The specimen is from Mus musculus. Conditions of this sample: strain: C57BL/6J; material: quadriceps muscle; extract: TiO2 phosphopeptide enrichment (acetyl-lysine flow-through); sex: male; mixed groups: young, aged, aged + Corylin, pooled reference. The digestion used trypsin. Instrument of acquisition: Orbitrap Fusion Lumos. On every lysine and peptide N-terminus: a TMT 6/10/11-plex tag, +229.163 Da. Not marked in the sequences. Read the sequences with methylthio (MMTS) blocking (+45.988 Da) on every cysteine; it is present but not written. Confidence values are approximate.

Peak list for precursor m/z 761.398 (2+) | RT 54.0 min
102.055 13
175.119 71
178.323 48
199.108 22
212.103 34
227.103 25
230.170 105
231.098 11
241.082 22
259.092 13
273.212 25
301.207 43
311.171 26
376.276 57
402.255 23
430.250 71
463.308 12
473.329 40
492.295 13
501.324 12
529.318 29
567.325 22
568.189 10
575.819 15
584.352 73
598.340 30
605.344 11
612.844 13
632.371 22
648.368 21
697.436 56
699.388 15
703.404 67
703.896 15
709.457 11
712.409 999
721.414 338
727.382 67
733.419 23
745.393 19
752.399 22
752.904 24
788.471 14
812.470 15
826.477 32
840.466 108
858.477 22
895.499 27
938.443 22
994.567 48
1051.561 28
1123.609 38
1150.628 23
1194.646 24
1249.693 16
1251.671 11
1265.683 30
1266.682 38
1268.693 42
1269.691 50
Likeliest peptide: AEVS[Phospho]ELPNVVR 99%
Molecular formula: C60[13C]4H110N16[15N]O23P
Share of listed intensity explained: 66%
Bond coverage: 7 of 10
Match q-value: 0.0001
Source protein: Glycine--tRNA ligase (Gars1, Q9CZD3)
Location: 687-697
Neutral mass: 1520.781 Da
Stretches of unproven order: P7-V10
Fragment ions:
* 102.06 = imm. E
* 175.12 = y1
* 212.10 = PN internal
* 230.17 = cleaved tag
* 273.21 = a1
* 301.21 = b1
* 311.17 = PNV internal
* 402.26 = a2
* 430.25 = b2
* 501.32 = a3
* 529.32 = b3
* 567.33 = y5-NH3
* 584.35 = y5
* 598.34 = b4-H3PO4
* 697.44 = y6
* 712.41 = precursor-H3PO4(2+)
* 727.38 = b5-H3PO4
* 752.40 = precursor-H2O(2+)
* 752.90 = precursor-H2O(2+) 13C
* 826.48 = y7
* 840.47 = b6-H3PO4
* 895.50 = y8-H3PO4
* 938.44 = b6
* 994.57 = y9-H3PO4
* 1051.56 = b8-H3PO4
* 1123.61 = y10-H3PO4
* 1150.63 = b9-H3PO4
* 1249.69 = b10-H3PO4